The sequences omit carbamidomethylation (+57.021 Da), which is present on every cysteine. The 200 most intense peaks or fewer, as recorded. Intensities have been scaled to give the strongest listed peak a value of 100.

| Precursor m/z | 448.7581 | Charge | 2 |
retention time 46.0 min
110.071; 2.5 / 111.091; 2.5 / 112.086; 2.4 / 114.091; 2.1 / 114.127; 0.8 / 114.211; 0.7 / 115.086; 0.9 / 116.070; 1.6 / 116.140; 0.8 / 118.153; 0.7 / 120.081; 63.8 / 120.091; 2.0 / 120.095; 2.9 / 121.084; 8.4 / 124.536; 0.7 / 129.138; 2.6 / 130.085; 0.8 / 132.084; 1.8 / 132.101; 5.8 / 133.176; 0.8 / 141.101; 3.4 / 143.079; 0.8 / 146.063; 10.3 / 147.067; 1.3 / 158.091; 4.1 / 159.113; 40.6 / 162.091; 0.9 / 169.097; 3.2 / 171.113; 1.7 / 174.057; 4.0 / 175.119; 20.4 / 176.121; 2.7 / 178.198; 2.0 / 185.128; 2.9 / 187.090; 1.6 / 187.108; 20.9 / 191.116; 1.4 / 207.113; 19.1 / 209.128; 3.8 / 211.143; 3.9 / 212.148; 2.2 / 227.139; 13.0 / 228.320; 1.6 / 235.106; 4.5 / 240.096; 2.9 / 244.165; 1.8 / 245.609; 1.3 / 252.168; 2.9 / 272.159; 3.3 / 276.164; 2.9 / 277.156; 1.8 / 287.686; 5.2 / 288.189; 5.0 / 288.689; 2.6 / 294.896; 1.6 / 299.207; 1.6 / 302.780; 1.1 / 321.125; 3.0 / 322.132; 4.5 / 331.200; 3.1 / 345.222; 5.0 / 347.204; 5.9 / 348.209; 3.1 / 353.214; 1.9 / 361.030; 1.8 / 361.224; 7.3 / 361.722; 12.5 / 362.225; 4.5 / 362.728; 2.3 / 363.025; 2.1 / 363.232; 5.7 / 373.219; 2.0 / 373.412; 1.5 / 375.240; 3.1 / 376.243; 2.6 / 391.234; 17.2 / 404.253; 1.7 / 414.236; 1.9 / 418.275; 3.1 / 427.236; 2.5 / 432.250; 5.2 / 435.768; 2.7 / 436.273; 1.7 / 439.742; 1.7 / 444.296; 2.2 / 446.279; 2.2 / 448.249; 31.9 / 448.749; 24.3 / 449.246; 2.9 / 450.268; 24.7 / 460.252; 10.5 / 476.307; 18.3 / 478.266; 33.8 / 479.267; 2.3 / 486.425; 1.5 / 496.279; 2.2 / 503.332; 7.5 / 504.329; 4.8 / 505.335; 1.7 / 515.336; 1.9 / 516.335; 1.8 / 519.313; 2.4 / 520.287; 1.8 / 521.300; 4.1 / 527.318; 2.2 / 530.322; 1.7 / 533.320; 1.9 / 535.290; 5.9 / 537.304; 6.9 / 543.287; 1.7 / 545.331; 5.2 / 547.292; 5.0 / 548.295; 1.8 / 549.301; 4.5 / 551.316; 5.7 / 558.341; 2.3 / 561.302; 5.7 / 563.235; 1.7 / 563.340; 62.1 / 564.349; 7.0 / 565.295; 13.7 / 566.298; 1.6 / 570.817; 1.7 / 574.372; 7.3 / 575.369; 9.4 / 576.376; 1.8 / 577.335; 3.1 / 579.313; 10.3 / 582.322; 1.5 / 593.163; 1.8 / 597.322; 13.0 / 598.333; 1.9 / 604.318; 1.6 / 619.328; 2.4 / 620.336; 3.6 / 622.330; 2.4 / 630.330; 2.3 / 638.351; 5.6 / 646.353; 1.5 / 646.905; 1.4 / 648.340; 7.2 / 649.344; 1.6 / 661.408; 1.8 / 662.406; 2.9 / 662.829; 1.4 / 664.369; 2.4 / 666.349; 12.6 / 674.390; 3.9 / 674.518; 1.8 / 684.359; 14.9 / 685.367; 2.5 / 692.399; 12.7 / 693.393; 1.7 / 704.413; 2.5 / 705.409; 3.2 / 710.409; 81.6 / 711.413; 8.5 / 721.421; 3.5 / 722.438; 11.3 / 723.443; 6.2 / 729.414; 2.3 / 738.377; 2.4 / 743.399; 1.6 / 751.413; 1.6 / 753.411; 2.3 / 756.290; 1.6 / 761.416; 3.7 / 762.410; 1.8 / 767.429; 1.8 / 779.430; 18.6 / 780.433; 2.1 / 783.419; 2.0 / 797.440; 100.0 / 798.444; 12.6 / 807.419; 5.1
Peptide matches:
1. VSFSK(me2)STI [very likely]
Elemental formula: C41H69N9O13 | Mass error: +0.2 ppm | Explained intensity: 48% | Backbone bonds with an ion: 7 of 7 | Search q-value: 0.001 | Neutral mass: 895.502 Da | Order not fixed by the main ion series: none
Explained peaks:
ion	m/z
y7	797.440
y6	710.409
F immonium	120.081
y5	563.340
a2	159.113
int SFSK(me2)	478.266
b2	187.108
int SF-CO	207.113
y7-H2O	779.430
y4	476.307
int FSK(me2)	391.234
y6-H2O	692.399
y7 M+1	798.444
y6 M+1	711.413
F immonium M+1	121.084
y1	132.101
y5-H2O	545.331
int SF	235.106
b2-H2O	169.097
b5	577.335
int SK(me2)S	331.200
b6	664.369
int SFSK(me2) M+1	479.267
y7-H2O M+1	780.433
y1-H2O	114.091
int SK(me2)	244.165
b6-H2O	646.353

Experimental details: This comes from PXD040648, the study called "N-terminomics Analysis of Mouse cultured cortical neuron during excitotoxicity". Source species: Mus musculus. The sample: strain: C57BL/6; material: primary cortical neurons (embryonic, 7 days in vitro); medium: neurobasal medium with B27; extract: N-terminal peptide enrichment (TAILS); fraction: fraction 1. Enzyme: trypsin. The measurements used LTQ Orbitrap as the mass spectrometer and HCD for fragmentation.